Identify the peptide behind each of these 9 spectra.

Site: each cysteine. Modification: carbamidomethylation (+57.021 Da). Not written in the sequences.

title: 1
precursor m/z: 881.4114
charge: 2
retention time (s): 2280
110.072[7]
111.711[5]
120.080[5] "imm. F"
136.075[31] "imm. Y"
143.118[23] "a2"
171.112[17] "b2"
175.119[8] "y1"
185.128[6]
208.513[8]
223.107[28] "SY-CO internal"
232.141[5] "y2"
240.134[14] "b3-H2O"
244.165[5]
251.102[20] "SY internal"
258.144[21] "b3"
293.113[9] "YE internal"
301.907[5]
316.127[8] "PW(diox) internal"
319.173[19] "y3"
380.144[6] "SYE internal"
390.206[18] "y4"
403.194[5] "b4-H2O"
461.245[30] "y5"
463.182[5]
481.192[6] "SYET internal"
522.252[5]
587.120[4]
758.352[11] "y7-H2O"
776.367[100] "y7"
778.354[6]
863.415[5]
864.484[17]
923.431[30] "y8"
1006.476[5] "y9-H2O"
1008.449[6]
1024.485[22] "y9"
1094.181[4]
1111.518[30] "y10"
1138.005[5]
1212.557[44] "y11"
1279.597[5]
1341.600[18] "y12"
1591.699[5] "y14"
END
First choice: GISYETSTFPW(diox)AASGR, 90%
Matched intensity: 85% | Measured neutral mass: 1760.808 Da

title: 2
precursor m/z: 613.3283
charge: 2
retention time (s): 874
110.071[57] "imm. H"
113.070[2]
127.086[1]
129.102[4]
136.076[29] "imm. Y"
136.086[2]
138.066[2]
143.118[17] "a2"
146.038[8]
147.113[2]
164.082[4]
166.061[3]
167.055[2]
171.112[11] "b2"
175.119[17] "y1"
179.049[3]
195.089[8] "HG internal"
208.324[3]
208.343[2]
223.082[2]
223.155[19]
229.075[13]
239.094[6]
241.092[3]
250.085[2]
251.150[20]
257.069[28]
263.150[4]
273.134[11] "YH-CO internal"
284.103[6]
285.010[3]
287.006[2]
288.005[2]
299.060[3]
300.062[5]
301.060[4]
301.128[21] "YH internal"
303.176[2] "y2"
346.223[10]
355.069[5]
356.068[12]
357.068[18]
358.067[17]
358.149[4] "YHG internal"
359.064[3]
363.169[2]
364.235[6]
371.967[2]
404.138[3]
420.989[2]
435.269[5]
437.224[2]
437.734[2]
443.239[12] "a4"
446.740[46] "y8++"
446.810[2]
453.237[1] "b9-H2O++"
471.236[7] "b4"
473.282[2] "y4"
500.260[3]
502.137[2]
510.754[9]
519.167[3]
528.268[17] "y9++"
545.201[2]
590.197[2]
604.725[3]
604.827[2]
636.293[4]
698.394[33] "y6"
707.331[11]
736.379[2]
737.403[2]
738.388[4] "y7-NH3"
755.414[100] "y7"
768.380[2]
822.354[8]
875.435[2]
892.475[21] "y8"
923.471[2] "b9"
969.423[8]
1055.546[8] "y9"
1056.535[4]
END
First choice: AVYHGPQGLQR, 99%
Matched intensity: 58% | Measured neutral mass: 1224.642 Da | Termini: one end was not made by the enzyme

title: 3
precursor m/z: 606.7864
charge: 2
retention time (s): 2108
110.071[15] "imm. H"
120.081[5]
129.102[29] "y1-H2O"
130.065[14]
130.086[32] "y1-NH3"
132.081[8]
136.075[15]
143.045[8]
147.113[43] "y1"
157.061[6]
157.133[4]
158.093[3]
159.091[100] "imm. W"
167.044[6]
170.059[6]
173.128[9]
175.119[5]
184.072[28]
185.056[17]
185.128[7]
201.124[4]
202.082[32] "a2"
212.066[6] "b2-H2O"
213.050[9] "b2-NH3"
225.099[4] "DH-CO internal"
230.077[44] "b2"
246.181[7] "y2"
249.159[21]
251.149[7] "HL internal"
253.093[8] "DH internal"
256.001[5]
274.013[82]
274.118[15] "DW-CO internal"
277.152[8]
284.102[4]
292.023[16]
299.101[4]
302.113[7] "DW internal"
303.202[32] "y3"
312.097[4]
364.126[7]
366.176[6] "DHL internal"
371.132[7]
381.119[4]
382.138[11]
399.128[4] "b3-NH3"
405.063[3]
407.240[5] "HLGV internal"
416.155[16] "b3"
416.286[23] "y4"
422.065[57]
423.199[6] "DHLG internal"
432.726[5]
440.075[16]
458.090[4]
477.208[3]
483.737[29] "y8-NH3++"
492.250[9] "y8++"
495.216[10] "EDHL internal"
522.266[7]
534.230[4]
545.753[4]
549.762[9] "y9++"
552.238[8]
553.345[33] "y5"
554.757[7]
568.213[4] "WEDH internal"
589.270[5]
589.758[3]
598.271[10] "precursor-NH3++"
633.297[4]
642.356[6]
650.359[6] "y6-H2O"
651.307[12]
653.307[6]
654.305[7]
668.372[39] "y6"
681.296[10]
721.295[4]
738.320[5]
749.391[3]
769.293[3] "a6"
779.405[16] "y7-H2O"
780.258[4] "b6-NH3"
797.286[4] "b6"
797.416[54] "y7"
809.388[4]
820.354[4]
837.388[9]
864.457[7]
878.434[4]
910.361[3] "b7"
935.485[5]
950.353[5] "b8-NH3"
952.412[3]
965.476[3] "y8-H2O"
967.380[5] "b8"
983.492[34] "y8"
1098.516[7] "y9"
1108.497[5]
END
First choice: NDWEDHLGVK, 99%
Matched intensity: 58% | Measured neutral mass: 1211.558 Da | Termini: one end was not made by the enzyme

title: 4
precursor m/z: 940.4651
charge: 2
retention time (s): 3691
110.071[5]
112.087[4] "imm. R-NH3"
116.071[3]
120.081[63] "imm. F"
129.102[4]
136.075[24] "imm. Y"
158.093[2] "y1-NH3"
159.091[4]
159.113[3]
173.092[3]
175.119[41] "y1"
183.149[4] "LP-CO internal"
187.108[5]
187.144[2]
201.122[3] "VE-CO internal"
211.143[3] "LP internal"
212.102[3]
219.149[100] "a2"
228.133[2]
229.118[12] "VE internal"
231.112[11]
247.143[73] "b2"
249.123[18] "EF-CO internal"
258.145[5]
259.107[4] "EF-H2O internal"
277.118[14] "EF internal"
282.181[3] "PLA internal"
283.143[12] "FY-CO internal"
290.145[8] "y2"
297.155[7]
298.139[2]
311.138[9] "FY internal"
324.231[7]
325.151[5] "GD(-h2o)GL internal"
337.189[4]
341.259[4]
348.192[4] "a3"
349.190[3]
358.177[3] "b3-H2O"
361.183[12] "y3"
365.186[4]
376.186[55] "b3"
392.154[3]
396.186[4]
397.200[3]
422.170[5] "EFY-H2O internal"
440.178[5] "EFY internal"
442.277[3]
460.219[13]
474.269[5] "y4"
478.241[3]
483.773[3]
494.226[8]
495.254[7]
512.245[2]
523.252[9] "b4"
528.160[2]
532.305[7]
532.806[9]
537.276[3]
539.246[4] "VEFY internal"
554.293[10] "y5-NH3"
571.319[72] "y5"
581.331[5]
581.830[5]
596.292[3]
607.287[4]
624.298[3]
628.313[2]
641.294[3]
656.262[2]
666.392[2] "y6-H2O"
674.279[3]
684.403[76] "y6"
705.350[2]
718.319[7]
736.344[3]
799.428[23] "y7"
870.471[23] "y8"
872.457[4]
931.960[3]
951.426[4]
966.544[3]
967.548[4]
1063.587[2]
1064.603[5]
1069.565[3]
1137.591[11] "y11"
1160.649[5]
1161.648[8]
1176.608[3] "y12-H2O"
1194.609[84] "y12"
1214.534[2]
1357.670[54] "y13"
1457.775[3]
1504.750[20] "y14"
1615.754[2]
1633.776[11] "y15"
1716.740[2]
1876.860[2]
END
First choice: FVEFYGD(-h2o)GLADLPLADR, 85%
Matched intensity: 78% | Measured neutral mass: 1878.916 Da

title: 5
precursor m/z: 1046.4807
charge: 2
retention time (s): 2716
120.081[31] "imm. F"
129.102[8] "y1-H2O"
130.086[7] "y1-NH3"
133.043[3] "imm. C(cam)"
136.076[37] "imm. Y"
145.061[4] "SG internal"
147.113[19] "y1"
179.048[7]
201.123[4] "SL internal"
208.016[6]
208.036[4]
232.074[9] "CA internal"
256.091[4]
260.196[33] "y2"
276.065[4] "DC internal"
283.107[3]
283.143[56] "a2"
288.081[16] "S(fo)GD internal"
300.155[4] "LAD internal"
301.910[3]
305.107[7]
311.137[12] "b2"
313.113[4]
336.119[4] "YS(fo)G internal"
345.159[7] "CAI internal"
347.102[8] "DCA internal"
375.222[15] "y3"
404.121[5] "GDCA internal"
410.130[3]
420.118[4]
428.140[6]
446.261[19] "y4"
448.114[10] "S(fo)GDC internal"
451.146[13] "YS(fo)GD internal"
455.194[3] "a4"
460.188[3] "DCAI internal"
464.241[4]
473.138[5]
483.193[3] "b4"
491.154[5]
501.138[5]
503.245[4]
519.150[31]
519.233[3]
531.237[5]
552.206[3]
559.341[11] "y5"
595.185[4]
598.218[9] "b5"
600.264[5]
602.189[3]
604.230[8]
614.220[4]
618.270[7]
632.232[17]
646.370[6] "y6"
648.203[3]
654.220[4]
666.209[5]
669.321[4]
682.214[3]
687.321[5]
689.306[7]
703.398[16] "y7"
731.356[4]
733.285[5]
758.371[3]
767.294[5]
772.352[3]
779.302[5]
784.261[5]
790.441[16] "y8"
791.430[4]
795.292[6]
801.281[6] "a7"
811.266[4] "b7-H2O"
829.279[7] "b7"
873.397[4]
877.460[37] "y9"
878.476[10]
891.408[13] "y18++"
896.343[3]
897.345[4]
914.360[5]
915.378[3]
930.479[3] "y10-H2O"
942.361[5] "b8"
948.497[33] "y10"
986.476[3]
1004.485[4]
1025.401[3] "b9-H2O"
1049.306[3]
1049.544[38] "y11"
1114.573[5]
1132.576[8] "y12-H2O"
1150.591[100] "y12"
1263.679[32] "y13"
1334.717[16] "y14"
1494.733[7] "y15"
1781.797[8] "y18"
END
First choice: FYS(fo)GDCAITTASSGSLADIK, 85%
Matched intensity: 72% | Measured neutral mass: 2090.947 Da

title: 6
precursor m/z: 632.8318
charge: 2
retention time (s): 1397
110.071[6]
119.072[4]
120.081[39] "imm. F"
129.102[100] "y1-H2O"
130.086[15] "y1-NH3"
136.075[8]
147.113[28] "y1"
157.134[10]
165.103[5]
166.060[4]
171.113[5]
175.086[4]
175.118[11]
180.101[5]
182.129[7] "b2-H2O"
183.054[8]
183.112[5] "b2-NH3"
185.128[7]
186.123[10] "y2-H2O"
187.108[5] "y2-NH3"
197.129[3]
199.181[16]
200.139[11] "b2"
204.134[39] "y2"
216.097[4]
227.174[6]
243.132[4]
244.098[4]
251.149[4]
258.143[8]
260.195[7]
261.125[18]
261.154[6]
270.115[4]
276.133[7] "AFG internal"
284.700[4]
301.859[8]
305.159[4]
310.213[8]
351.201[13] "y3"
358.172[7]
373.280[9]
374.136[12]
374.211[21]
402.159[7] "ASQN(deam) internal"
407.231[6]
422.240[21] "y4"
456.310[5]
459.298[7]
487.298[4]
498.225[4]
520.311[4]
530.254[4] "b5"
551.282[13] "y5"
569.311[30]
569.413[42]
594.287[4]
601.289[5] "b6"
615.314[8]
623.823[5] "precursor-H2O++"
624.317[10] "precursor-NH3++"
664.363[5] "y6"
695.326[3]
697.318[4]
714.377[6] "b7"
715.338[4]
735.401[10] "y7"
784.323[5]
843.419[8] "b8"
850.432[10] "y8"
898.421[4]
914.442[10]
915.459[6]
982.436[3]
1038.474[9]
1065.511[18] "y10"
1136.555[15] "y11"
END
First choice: KASQN(deam)ALEAFGK, 98%
Matched intensity: 51% | Measured neutral mass: 1263.649 Da

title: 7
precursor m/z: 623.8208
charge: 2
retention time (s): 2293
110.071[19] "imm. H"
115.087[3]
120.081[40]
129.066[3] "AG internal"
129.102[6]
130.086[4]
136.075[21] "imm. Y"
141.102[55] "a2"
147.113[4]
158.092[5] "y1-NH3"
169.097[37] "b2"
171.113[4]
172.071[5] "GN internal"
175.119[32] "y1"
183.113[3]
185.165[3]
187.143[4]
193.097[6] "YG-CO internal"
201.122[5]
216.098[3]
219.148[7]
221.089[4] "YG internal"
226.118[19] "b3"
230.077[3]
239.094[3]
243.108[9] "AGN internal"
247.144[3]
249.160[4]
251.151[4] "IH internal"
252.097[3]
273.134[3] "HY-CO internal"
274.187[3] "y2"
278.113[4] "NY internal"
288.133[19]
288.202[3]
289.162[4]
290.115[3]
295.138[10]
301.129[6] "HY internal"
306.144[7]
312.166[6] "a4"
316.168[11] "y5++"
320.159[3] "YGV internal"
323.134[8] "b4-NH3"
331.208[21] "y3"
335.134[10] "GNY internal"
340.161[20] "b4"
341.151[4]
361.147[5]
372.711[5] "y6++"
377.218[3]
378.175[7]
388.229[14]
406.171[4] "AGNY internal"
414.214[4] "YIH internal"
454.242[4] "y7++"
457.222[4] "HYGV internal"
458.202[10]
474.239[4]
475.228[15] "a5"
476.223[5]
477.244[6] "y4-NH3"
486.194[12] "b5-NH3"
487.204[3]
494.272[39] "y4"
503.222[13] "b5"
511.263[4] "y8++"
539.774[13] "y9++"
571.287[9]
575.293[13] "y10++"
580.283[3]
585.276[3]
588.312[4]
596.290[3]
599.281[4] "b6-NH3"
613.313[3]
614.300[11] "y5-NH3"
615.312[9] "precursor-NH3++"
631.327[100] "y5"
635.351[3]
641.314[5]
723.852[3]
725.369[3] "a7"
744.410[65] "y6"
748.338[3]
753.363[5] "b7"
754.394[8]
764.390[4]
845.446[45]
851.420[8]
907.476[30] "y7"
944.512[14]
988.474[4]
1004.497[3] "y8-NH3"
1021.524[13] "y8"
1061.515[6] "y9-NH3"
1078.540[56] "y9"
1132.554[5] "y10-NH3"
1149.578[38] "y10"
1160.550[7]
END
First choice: PAGNYIHYGVR, 99%
Matched intensity: 71% | Measured neutral mass: 1245.627 Da | Termini: one end was not made by the enzyme

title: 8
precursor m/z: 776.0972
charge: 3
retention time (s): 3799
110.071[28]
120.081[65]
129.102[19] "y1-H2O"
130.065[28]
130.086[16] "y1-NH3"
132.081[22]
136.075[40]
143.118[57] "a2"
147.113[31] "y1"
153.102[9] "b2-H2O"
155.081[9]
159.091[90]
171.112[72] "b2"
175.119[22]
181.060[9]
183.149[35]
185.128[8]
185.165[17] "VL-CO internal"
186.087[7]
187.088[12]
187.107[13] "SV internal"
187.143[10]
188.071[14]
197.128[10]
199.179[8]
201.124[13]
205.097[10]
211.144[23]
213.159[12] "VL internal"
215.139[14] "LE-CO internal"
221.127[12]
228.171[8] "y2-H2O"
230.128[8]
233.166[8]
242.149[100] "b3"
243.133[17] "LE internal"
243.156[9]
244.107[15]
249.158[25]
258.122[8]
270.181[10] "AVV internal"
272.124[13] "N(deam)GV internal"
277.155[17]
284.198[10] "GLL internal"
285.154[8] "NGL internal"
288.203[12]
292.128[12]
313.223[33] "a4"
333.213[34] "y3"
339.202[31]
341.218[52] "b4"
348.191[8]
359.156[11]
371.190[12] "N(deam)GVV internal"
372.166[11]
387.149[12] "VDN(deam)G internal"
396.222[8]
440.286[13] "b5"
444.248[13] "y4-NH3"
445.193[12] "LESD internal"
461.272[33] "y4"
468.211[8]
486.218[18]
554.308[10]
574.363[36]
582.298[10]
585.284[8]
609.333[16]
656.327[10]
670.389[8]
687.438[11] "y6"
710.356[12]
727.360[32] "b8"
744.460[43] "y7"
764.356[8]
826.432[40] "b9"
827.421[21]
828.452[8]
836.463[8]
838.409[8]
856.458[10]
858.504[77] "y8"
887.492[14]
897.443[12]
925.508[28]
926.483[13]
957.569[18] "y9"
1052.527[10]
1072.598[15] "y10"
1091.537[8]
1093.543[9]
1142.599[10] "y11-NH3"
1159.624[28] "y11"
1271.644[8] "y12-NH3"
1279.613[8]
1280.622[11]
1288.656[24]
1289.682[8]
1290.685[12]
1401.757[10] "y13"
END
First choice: VAAVVDN(deam)GVVLESDVNGLLQSVK, 90%
Matched intensity: 48% | Measured neutral mass: 2325.270 Da

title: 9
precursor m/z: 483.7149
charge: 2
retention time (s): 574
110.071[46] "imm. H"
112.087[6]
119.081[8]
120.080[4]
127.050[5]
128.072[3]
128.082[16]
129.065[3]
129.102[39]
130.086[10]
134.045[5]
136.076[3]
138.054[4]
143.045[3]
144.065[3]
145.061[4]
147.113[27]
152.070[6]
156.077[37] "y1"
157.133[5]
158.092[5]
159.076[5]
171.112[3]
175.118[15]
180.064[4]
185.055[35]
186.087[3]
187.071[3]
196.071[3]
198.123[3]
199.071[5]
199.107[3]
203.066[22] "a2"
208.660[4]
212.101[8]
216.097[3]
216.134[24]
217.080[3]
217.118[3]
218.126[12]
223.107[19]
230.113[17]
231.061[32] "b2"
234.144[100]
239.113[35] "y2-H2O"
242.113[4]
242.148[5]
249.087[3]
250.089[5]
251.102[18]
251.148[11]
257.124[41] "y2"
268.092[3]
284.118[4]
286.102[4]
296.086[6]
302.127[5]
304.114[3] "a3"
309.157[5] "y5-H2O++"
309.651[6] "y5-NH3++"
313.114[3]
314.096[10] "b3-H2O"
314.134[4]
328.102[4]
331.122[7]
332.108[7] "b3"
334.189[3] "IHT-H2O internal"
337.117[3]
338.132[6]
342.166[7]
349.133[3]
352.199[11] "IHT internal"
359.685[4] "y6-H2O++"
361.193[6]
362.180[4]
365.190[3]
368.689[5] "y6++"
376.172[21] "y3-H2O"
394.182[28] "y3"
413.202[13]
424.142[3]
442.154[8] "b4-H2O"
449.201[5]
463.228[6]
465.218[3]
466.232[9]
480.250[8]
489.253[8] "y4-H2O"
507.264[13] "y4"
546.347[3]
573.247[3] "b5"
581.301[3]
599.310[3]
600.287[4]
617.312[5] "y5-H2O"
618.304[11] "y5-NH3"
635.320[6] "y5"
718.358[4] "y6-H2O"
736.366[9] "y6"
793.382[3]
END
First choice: DDTQIHTH, 90%
Matched intensity: 38% | Measured neutral mass: 965.415 Da | Termini: one end was not made by the enzyme

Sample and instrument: Proteins were subjected to digestion with trypsin. Instrument = Q Exactive; fragmentation = HCD.